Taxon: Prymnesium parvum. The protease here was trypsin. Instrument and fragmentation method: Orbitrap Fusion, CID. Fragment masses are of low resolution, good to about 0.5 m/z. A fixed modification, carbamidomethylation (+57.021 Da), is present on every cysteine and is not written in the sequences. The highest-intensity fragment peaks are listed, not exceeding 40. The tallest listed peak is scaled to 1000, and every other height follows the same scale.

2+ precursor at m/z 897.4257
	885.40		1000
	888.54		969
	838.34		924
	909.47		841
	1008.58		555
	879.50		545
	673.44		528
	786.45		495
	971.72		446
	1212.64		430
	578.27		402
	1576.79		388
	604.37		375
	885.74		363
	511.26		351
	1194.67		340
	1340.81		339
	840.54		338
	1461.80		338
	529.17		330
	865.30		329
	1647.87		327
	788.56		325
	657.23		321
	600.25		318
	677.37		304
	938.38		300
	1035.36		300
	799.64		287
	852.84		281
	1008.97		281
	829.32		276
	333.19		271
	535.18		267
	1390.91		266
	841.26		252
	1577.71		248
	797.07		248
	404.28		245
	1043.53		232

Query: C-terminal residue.
K (lysine).

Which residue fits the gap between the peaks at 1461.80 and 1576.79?
The gap comes to 114.99. The residue that fits is aspartate (D), residue mass 115.03.

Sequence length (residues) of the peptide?
19 residues.

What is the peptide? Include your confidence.
AAVSEAADAVASM[Oxidation]TVADAK (0.99)

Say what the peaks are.
y3 = 333.19 | y4 = 404.28 | b6-H2O = 511.26 | b7 = 600.25 | y6 = 604.37 | b9 = 786.45 | y8 = 838.34 | b10 = 885.40 | p-H2O^2 = 888.54 | y9 = 909.47 | b11-H2O = 938.38 | y10 = 1008.58 | b12 = 1043.53 | y12 = 1194.67 | b15 = 1390.91 | b16 = 1461.80 | b17 = 1576.79 | b17 iso1 = 1577.71 | b18 = 1647.87

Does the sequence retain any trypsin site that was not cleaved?
No.

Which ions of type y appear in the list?
y3, y4, y6, y8, y9, y10 and y12.